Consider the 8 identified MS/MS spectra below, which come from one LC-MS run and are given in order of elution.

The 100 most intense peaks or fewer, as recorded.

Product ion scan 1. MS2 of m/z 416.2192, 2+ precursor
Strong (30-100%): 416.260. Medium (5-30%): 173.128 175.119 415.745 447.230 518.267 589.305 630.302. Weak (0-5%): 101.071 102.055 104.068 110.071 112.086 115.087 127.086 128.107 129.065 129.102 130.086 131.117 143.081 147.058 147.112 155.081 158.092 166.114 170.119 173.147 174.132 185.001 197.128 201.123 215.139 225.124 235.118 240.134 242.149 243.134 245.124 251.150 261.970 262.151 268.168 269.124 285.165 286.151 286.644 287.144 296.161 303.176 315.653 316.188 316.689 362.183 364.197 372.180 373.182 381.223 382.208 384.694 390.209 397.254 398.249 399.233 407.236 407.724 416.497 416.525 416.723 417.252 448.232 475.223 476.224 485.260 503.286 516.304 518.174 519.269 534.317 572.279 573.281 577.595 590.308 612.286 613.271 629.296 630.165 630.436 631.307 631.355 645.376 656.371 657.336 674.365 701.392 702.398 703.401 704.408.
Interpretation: EIAAGQSR
Certainty: confident
Chemical formula: C33H58N12O13
Mass error: -0.9 ppm
Cleavages seen: 6 of 7
Organism: Akkermansia muciniphila
Residues whose order the peaks leave open: E1-I2
Assigned peaks: y1 175.119, y6 589.305, y4 447.230, y5 518.267, a2 215.139, y6-18^2 286.151, y6 M+1 590.308, b3-18 296.161, b2-18 225.124, int. AA-28 115.087, y5 M+1 519.269, b2 243.134, y1-17 158.092, y6-17 572.279, y4 M+1 448.232, y3 390.209, Q immonium 101.071, y2 262.151, int. AG 129.065, int. AA 143.081, R-17 immonium 112.086, y6-17^2 286.644, a1 102.055, y2-17 245.124

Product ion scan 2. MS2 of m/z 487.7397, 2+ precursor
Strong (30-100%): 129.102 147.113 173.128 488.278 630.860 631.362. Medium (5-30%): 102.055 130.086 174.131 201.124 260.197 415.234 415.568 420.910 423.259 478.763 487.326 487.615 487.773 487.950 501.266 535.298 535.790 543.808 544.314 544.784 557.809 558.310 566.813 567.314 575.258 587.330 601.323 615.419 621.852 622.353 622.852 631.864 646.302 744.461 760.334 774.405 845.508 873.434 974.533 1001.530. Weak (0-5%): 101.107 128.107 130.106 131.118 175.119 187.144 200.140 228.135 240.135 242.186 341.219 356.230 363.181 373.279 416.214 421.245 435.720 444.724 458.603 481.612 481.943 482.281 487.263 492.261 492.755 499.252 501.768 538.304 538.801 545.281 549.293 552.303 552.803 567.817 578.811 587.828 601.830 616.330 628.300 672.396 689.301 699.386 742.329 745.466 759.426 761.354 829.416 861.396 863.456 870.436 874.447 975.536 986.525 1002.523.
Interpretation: LTANPDMGR
Certainty: probable
Chemical formula: C39H67N13O14S
Mass error: -0.3 ppm
Cleavages seen: 6 of 8
Organism: Akkermansia muciniphila
Residues whose order the peaks leave open: P5-D6, M7-G8
Assigned peaks: y7 760.334, y5 575.258, y3 363.181, y6 689.301, a2 187.144, y1 175.119, y8 861.396, y7-18 742.329
Probable second peptide in the scan: SIKGTETEKNLLK [z=3] - y1 147.113, b2 201.124, y2 260.197, y3 373.279, y4 487.326, y5 615.419, b6 616.330, y6 744.461, y7 845.508

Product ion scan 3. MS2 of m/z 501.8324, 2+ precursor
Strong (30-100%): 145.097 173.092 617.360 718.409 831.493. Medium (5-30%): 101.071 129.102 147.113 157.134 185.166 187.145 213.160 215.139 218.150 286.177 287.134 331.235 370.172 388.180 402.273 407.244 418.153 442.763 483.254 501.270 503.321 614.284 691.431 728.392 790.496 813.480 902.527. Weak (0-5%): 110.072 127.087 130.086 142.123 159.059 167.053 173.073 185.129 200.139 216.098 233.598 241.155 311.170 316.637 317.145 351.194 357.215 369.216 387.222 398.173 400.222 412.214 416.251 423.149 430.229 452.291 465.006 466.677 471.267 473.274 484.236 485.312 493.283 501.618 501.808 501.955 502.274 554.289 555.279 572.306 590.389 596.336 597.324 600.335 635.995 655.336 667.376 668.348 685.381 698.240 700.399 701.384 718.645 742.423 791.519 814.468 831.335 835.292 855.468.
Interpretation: VLVTTLTKK
Certainty: probable
Chemical formula: C46H87N11O13
Mass error: +1.8 ppm
Cleavages seen: 5 of 8
Organism: Akkermansia muciniphila
Residues whose order the peaks leave open: T5-K8
Assigned peaks: y7 790.496, y1-18 129.102, y1 147.113, a2 185.166, b2 213.160, y6 691.431, y1-17 130.086, y5 590.389, y8^2 452.291
Probable second peptide in the scan: TALTNTAIAK [z=2] - b2 173.092, y2 218.150, b3 286.177, y3 331.235, b4 387.222, y4 402.273, y5 503.321, y6 617.360, y7 718.409, y8 831.493, y9 902.527

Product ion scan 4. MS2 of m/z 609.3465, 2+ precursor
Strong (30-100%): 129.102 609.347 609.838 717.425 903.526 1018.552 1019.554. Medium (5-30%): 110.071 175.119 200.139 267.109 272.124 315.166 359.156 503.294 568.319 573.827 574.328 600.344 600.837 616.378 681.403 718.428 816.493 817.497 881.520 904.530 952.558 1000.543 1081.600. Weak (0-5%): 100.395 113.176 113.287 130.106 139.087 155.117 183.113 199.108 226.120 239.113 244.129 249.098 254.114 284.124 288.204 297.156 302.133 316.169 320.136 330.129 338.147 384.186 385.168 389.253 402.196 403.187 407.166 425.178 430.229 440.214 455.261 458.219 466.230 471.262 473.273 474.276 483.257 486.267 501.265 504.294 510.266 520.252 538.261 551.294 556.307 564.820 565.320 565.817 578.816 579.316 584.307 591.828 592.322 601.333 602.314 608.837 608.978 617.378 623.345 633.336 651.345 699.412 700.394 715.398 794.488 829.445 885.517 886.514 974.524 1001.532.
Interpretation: AKDSVTLNTLR
Certainty: confident
Chemical formula: C51H92N16O18
Mass error: +0.7 ppm
Cleavages seen: 10 of 10
Organism: Akkermansia muciniphila
Residues whose order the peaks leave open: none
Assigned peaks: y9 1018.552, y6 717.425, parent^2 609.347, y8 903.526, y9 M+1 1019.554, b2 200.139, y7 816.493, y10^2 573.827, y6 M+1 718.428, b3 315.166, y8 M+1 904.530, y5 616.378, y4 503.294, y10^2 M+1 574.328, y1 175.119, parent-17^2 600.837, parent-18^2 600.344, y7 M+1 817.497, y9-18 1000.543, b5 501.265, a5 473.273, b4 402.196, b2-17 183.113, b3-18 297.156, y9-17 1001.532, b5-18 483.257, y5 M+1 617.378, y10-18^2 564.820, y10-18^2 M+1 565.320, y3 389.253, int. KDSV 430.229, b4-17 385.168, int. DSV-18 284.124, y8-18 885.517, int. KD 244.129, y4-17 486.267, y2 288.204, b6 602.314, y4 M+1 504.294, y8-18 M+1 886.514, y6-17 700.394, b4-18 384.186, y6-18 699.412, b8 829.445, b7 715.398, a5 M+1 474.276, b6-18 584.307, b3 M+1 316.169, parent-17^2 M+1 601.333, int. DSV 302.133, y10-18^2 M+2 565.817
Probable second peptide in the scan: HEASILPGPAAR [z=2] - b2 267.109, b3 338.147, b4 425.178, b5 538.261, y6 568.319, b6 651.345, y7 681.403, y8 794.488, y9 881.520, y10 952.558, y11 1081.600

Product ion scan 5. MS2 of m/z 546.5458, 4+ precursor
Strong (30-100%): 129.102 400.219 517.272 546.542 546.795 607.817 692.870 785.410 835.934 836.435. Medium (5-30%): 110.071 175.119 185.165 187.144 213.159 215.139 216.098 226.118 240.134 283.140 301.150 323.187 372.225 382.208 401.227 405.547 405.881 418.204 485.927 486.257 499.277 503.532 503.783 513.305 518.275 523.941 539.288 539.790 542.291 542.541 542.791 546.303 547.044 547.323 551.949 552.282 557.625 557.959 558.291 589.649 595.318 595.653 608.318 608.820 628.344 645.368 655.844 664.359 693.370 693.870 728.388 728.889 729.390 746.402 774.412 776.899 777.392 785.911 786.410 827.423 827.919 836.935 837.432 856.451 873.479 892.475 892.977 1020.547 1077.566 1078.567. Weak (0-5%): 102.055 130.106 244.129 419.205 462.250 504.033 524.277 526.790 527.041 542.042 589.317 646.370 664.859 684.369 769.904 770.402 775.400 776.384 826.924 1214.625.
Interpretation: GDKVITNAGLHGFVEKVNER
Certainty: confident
Chemical formula: C95H155N29O30
Mass error: +2.1 ppm
Cleavages seen: 17 of 19
Organism: Akkermansia muciniphila
Residues whose order the peaks leave open: G1-D2, N18-E19
Assigned peaks: y15^2 835.934, y15^2 M+1 836.435, y10^2 607.817, parent^4 M+1 546.795, y14^2 785.410, y12^2 692.870, b4 400.219, y4 517.272, parent^4 546.542, y14^2 M+1 785.911, b7 728.388, y3 418.204, y10^2 M+1 608.318, y9^2 539.288, y12^2 M+1 693.370, y15^2 M+2 836.935, int. VI-28 185.165, y10^3 405.547, b3-18 283.140, y16^3 595.318, y9 1077.566, H immonium 110.071, y15^3 557.625, y5 645.368, parent^4 M+2 547.044, b4-18 382.208, y6 774.412, y15-17^2 827.423, y16^3 M+1 595.653, y18^4 503.532, parent-17^4 542.291, y9^2 M+1 539.790, y15^3 M+1 557.959, y10^3 M+1 405.881, parent-17^4 M+1 542.541, y18^4 M+1 503.783, y1 175.119, y14^2 M+2 786.410, b5 513.305, y7 873.479, b7 M+1 729.390, int. IT-28 187.144, b3 301.150, y9 M+1 1078.567, y4 M+1 518.275, y16^2 892.475, y11^2 664.359, y10^2 M+2 608.820, int. VI 213.159, int. IT 215.139, b13^2 655.844, y15^2 M+3 837.432, y16^2 M+1 892.977, y15-17^2 M+1 827.919, y14^3 523.941, y13^3 485.927, y5^2 323.187, int. TN 216.098, a4 372.225, y12^2 M+2 693.870, y15^3 M+2 558.291, y14-17^2 776.899, b9 856.451, y13^3 M+1 486.257, y17^3 628.344, parent-17^4 M+2 542.791, y8 1020.547, y3 M+1 419.205, y14^3 M+1 524.277, y5 M+1 646.370, y12^3 462.250, parent-18^4 542.042, y18^4 M+2 504.033, int. DK 244.129, b15^2 M+1 770.402, y11^2 M+1 664.859, y15-18^2 826.924, y10 1214.625, b15^2 769.904, E immonium 102.055

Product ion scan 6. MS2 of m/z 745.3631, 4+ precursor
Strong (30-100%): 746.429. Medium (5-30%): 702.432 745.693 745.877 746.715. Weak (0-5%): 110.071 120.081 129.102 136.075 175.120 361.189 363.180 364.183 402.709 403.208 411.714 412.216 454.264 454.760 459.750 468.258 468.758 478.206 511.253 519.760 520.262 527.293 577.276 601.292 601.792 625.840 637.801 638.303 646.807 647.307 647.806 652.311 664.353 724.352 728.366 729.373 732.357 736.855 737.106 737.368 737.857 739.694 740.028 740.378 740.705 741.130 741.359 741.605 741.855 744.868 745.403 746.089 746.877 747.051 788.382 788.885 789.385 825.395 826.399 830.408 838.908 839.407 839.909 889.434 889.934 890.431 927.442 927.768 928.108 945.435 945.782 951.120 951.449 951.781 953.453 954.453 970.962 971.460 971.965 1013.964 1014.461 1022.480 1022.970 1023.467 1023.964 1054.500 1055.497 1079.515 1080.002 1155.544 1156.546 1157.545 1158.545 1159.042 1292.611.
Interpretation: KAGAQAHGTICYTTSPVHTTQTFVDMGR
Certainty: confident
Chemical formula: C127H200N38O41S2
Mass error: +2.0 ppm
Cleavages seen: 19 of 27
Organism: Akkermansia muciniphila
Residues whose order the peaks leave open: K1-A6, S15-V17, M26-G27
Assigned peaks: H immonium 110.071, b9^2 411.714, y3 363.180, y16^2 M+1 889.934, y10 1155.544, y10 M+1 1156.546, y11^2 M+1 647.307, b15-18^2 736.855, b11^2 519.760, y9 1054.500, y15^2 M+1 839.407, b9^2 M+1 412.216, y9 M+1 1055.497, b11^2 M+1 520.262, y17^2 M+1 971.460, b9-18^2 402.709, y11^2 646.807, y16^2 M+2 890.431, y17^2 M+2 971.965, y7 825.395, y14^2 M+1 788.885, b12^2 M+1 601.792, y6 724.352, y1 175.120, y16^2 889.434, y15^2 838.908, b9-18^2 M+1 403.208, Y immonium 136.075, b12^2 601.292, y8 953.453, y15^2 M+2 839.909, b10^2 468.258, y7 M+1 826.399, y5 577.276, y14^2 M+2 789.385, y4 478.206, y10 M+2 1157.545, y11-18^2 M+1 638.303, b8^2 361.189, y8 M+1 954.453, y14^2 788.382, b10^2 M+1 468.758, b7 664.353, y11 1292.611, y18-17^2 1013.964, y17^2 970.962, b3-18^2 120.081, y11^2 M+2 647.806, y11-18^2 637.801, y18-17^2 M+1 1014.461, b6 527.293, y3 M+1 364.183, b11-17^2 511.253

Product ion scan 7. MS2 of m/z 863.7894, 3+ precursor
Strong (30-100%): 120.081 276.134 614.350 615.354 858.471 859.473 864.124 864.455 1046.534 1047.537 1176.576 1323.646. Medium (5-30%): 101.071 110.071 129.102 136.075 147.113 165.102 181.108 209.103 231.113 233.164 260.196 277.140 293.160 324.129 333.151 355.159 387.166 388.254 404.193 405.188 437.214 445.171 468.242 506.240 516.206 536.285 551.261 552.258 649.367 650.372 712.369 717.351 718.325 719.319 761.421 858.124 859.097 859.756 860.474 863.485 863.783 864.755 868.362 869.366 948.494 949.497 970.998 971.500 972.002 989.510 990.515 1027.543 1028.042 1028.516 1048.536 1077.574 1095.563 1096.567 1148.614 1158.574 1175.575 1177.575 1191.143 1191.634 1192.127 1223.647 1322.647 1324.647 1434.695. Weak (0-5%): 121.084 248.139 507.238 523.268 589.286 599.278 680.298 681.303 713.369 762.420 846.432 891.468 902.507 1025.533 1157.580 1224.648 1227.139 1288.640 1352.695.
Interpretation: HADLVLPGVTYAEKFGTMINVTGR
Certainty: confident
Chemical formula: C116H185N31O34S
Mass error: +1.7 ppm
Cleavages seen: 12 of 23
Organism: Akkermansia muciniphila
Residues whose order the peaks leave open: H1-A2, P7-V9, T10-Y11, T17-R24
Assigned peaks: F immonium 120.081, parent^3 M+1 864.124, parent^3 M+2 864.455, y18^2 M+1 971.500, y18^2 970.998, y10 1095.563, b6 649.367, parent^3 863.783, b2 209.103, H immonium 110.071, y9 948.494, b5 536.285, y19^2 M+1 1028.042, y10 M+1 1096.567, y18^2 M+2 972.002, b4 437.214, y19^2 1027.543, Y immonium 136.075, y13^2 712.369, y9 M+1 949.497, b6 M+1 650.372, b3 324.129, parent-17^3 858.124, a2 181.108, y22^2 1191.143, y11 1223.647, b11-18 1148.614, F immonium M+1 121.084, b9 902.507, y8 891.468, y11 M+1 1224.648, y12 1352.695
Probable second peptide in the scan: AGFQFEGMPFPEQLK [z=2] - y1 147.113, y2 260.196, b3 276.134, y3 388.254, b4 404.193, b5 551.261, y5 614.350, b6 680.298, y6 761.421, y7 858.471, b8 868.362, y8 989.510, y9 1046.534, y10 1175.575, y11 1322.647

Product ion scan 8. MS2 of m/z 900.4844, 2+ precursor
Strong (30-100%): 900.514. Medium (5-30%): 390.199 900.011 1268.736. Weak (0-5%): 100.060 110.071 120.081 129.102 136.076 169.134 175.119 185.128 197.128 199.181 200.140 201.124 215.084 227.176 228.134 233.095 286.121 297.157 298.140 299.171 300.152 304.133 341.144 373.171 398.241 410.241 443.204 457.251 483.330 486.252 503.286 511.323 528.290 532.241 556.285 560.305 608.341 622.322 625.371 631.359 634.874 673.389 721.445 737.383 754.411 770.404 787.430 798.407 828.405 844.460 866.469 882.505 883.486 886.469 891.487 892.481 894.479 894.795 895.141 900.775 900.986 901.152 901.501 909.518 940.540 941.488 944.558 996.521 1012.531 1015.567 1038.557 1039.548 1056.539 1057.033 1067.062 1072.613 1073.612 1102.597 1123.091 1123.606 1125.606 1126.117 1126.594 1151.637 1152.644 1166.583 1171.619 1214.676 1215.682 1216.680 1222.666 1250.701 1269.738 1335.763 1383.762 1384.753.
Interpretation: MTALDPVGATLVGALGWK
Certainty: probable
Chemical formula: C82H134N20O23S
Mass error: -6.0 ppm
Cleavages seen: 7 of 17
Organism: Akkermansia muciniphila
Residues whose order the peaks leave open: M1-T2, P6-V7, G8-A9, T10-V12, G13-K18
Assigned peaks: y13 1268.736, y1-18 129.102, y11 1072.613, y13 M+1 1269.738, b3-18 286.121, y14 1383.762, b3 304.133, parent-18^2 891.487, y13^2 634.874, y6 631.359, b5 532.241, b2 233.095, b2-18 215.084, y9 944.558, y11 M+1 1073.612
Probable second peptide in the scan: IANWVINNISAVLNEK [z=2] - b2 185.128, b3 299.171, y3 390.199, y4 503.286, y6 673.389, b10 1125.606, y11 1214.676

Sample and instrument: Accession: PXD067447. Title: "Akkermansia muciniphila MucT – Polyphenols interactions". This sample is of Akkermansia muciniphila ATCC BAA-835 origin. Recorded for this sample: strain: MucT (ATCC BAA-835); material: cells; medium: basal medium; treatment: vehicle control; time: 21 h. Proteolysis: trypsin. Mass spectrometer: Orbitrap Exploris 480. Fragmentation method: HCD.